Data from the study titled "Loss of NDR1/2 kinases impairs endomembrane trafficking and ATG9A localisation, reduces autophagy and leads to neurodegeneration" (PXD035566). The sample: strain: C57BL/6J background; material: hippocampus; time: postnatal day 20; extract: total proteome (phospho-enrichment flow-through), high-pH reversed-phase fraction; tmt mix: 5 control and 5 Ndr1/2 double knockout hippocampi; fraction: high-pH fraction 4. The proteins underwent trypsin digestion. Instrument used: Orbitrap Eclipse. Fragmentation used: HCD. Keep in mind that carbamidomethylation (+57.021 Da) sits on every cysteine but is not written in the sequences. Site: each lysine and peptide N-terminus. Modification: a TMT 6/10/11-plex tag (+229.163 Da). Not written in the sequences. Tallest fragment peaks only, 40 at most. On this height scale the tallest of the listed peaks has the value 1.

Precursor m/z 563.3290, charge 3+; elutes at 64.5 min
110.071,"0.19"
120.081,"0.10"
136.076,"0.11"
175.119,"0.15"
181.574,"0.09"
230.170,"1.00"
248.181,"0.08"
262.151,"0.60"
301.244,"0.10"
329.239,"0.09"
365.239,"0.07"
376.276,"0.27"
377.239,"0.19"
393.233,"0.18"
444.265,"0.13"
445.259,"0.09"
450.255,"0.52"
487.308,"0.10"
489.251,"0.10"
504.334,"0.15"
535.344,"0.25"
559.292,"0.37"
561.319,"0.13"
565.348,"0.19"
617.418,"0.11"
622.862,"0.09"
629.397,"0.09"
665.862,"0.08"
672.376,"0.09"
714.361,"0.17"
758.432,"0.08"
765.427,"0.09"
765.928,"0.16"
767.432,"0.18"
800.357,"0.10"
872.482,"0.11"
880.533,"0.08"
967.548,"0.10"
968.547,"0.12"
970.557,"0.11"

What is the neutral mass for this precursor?
Using (m/z − 1.00728) × 3, the mass is 1686.965 Da.

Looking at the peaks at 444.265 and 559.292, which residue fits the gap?
Delta = 115.027; match: aspartate (D) (residue mass 115.027).

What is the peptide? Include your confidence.
VDDLNREIQK - 0.99

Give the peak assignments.
230.170,cleaved tag
301.244,a1+
329.239,b1+
376.276,y1+
444.265,b2+
487.308,y2-NH3+
504.334,y2+
559.292,b3+
565.348,y7++
617.418,y3+
622.862,y8++
672.376,b4+

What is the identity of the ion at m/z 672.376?
Peak m/z 672.376 -> b4+: the first 4 residues (VDDL), charge 1+.